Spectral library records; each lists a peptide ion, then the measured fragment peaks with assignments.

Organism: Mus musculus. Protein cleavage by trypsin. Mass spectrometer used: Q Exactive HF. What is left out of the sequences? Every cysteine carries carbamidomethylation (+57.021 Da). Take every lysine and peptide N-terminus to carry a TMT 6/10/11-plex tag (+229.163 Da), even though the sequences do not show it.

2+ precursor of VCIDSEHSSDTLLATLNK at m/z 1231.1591
110.072	12	H immonium
138.055	4	?
173.150	4	?
175.119	3	?
175.156	2	?
176.160	4	?
186.153	3	?
188.160	7	?
225.098	2	internal HS
229.166	2	?
230.170	100	whole tag
246.127	3	?
301.244	16	a1
313.244	3	?
329.239	23	b1
330.270	2	?
345.196	2	?
376.276	24	y1
389.149	2	internal CID
398.260	3	?
427.157	2	internal HSSD
461.275	7	a2
473.292	4	y2-NH3
489.270	27	b2
490.319	24	y2
510.194	2	?
535.761	4	?
574.358	8	a3
579.278	3	?
602.354	8	b3
603.404	13	y3
619.378	2	?
641.290	2	?
645.396	3	?
671.302	2	b10-H2O²⁺
680.307	7	b10²⁺
704.451	19	y4
712.822	2	?
717.382	44	b4
721.826	9	b11-H2O²⁺
730.830	4	b11²⁺
775.489	17	y5
776.417	3	a5
778.366	2	b12-H2O²⁺
787.874	2	?
804.413	12	b5
888.572	10	y6
905.461	13	a6
915.449	3	b6-H2O
933.456	25	b6
1001.657	3	y7
1042.519	6	a7
1070.514	10	b7
1102.704	6	y8
1129.551	2	a8
1157.544	4	b8
1304.764	3	y10
1359.605	9	b10
1391.794	3	y11
1392.796	3	y11 iso1
1442.644	3	b11-H2O
1528.862	2	y12
1573.737	2	b12
1686.827	2	b13
How sure: 99%

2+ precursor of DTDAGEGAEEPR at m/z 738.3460
102.056	11	E immonium
110.072	10	?
112.088	9	R-NH3 immonium
115.087	8	?
116.071	4	?
140.082	11	?
143.082	4	?
158.093	15	y1-NH3
171.077	6	?
173.150	4	?
175.119	44	y1
175.157	3	?
176.160	7	?
186.153	3	?
187.072	6	internal DA
188.160	6	?
212.140	5	?
230.171	50	whole tag
244.093	3	internal DAG
247.197	4	?
254.161	4	y2-H2O
255.146	37	y2-NH3
258.109	4	internal AGE
272.172	100	y2
273.213	9	?
345.198	19	b1
366.178	5	?
376.276	5	?
383.205	3	y3-H2O
401.215	7	y3
416.227	3	?
418.252	6	a2
446.246	6	b2
473.330	7	?
489.288	4	?
543.261	3	b3-H2O
561.273	41	b3
632.311	11	b4
658.317	15	y6
689.331	13	b5
729.414	7	?
741.353	4	?
790.381	6	a6
814.469	3	?
818.374	13	b6
844.381	5	y8
875.397	22	b7
915.419	32	y9
918.441	8	a8
946.432	16	b8
1030.452	4	y10
1047.486	5	a9
1075.476	16	b9
1131.495	14	y11
1176.526	4	a10
1204.516	9	b10
1300.536	4	?
1316.720	5	?
1317.554	5	?
1317.719	10	?
1318.553	17	?
1319.727	7	?
1320.727	7	?
1321.558	6	?
How sure: 99%